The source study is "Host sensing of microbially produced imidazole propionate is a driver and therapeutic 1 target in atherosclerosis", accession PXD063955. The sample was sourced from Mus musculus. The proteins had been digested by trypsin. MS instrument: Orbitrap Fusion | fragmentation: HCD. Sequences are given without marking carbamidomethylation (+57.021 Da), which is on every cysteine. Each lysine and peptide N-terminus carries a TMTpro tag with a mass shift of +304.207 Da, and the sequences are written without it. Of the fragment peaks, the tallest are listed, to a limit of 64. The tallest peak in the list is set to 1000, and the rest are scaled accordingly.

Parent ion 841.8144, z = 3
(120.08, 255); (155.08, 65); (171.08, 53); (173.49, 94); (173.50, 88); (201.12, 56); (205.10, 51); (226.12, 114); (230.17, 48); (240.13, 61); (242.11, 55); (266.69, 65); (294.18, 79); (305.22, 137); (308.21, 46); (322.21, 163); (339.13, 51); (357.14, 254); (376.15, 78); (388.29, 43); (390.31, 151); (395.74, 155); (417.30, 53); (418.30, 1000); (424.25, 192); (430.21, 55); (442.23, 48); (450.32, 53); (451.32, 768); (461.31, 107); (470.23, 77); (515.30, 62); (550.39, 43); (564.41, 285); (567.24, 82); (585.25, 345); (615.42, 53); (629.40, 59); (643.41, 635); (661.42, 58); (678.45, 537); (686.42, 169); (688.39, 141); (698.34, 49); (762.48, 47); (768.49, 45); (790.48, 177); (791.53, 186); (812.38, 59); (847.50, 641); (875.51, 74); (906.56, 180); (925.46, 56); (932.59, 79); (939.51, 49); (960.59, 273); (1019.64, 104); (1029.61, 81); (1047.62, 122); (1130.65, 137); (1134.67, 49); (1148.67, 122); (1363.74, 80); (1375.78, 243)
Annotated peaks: 451.32 = y1 +K | 564.41 = y2 +I | 678.45 = y3 +N | 791.53 = y4 +I | 906.56 = y5 +D | 1019.64 = y6 +L | 1134.67 = y7 +D | 1375.78 = y10 +PGS | 688.39 = y10++ | 418.30 = b1 +L | 643.41 = b3 +PQ | 790.48 = b4 +F | 847.50 = b5 +G | 960.59 = b6 +I | 1047.62 = b7 +S | 1148.67 = b8 +T | 661.42 = y3-NH3 | 1029.61 = b7-H2O | 1130.65 = b8-H2O | 390.31 = a1 | 615.42 = a3 | 762.48 = a4 | 932.59 = a6 | 155.08 = internal PG | 201.12 = internal IS | 205.10 = internal FG | 226.12 = internal PQ | 242.11 = internal PGS | 357.14 = internal PGSD | 430.21 = internal PQFG | 470.23 = internal PGSDL | 585.25 = internal PGSDLD | 120.08 = immonium F | 305.22 = cleaved tag
Best match: LPQFGISTPGSDLDINIK (0.99)
PTMs: only the fixed ones
Molecular formula: C102[13C]14H189N23[15N]4O34
Monoisotopic mass: 2522.4241 Da
Precursor error: -1.1 ppm
Intensity explained: 77%
Cleavages seen: 14 of 17
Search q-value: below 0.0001
Protein: AHNAK nucleoprotein (Ahnak, E9Q616)
Location: 5188-5205
Observed mass: 2522.421 Da
Order not shown by the fragments: P2-Q3, P9-S11